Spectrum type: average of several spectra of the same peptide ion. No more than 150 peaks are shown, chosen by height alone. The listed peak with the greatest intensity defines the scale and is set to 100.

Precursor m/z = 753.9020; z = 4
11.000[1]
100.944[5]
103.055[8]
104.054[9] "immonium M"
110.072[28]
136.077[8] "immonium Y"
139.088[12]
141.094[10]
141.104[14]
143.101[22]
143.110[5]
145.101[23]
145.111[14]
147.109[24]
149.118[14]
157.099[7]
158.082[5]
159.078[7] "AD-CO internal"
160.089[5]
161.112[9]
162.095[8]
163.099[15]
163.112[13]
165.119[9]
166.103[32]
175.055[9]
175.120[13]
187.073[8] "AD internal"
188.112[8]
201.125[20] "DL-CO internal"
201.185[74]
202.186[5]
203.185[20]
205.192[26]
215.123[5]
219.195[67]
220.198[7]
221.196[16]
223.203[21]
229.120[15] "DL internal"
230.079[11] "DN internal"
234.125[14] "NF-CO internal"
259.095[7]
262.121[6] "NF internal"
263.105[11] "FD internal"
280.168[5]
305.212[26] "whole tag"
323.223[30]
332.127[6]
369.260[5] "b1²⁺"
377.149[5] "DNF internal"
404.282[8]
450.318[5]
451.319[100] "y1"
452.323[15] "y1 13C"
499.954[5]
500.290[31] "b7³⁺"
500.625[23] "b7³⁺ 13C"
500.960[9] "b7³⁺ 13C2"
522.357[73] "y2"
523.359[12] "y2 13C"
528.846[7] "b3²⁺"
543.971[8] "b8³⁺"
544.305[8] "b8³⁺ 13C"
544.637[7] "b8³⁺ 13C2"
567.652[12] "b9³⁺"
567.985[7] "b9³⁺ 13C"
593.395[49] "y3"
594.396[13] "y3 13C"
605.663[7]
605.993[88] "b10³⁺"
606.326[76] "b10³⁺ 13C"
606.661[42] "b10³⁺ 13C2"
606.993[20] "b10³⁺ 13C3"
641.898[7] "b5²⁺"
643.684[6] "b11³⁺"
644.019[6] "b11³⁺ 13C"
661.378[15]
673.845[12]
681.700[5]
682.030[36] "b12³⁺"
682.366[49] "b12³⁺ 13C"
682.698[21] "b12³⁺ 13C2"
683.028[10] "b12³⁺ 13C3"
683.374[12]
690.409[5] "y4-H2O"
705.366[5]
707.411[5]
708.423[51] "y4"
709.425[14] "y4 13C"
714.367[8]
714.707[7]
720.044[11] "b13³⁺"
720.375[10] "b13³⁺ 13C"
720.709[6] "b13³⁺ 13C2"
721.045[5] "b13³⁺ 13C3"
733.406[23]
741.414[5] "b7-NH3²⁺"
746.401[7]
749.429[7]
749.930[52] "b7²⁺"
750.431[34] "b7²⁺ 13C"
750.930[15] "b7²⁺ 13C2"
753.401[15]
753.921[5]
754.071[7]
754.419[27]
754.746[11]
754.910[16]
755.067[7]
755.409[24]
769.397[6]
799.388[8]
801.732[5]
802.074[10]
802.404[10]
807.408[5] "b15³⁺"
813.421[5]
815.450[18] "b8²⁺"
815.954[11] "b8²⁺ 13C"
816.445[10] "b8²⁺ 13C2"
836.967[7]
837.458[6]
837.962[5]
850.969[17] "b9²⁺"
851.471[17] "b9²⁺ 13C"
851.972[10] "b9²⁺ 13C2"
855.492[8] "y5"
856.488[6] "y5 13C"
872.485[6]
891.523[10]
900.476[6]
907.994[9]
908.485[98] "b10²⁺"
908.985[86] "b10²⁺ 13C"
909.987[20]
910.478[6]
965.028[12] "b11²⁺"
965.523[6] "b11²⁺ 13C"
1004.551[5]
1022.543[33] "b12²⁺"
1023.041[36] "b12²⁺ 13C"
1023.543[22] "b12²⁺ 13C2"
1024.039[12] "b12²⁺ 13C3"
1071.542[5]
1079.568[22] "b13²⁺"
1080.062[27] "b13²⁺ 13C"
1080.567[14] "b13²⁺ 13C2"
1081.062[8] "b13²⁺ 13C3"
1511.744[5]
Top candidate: (itraq8)-K(itraq8)YRPETDMADLDNFDAAK(itraq8) (almost certain)
Modified residues: an iTRAQ 8-plex tag on the N-terminus, an iTRAQ 8-plex tag on K1 and an iTRAQ 8-plex tag on K18 | Chemical formula: C111[13C]21H210N33[15N]3O41S | Share of listed intensity explained: 61% | From protein: Lysine--tRNA ligase, heat inducible (lysU, P0A8N5) | Residues: 335-352 | Order not fixed by the main ion series: Y2-R3, P4-E5, T6-D7

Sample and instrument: Sampled organism(s): Escherichia coli. Ion dissociation was performed by HCD.